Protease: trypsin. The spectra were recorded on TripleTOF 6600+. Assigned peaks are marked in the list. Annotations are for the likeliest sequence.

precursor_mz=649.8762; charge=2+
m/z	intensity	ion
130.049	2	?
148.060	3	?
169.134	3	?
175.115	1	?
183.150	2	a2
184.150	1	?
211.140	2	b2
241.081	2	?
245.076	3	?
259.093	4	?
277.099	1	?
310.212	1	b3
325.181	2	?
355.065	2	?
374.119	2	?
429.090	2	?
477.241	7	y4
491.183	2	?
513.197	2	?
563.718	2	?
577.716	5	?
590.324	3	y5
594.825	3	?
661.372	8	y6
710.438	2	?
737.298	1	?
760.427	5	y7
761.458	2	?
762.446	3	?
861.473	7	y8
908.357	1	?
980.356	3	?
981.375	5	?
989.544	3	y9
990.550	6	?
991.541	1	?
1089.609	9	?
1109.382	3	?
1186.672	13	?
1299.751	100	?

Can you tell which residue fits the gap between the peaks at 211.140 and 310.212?
Observed 99.072, residue mass 99.068, matched to valine (V).

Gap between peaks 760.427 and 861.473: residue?
Delta = 101.046; match: threonine (T) (residue mass 101.048).

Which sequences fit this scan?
{"IPVQTVAISSQR": "99%"}

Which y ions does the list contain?
y4, y5, y6, y7, y8 and y9.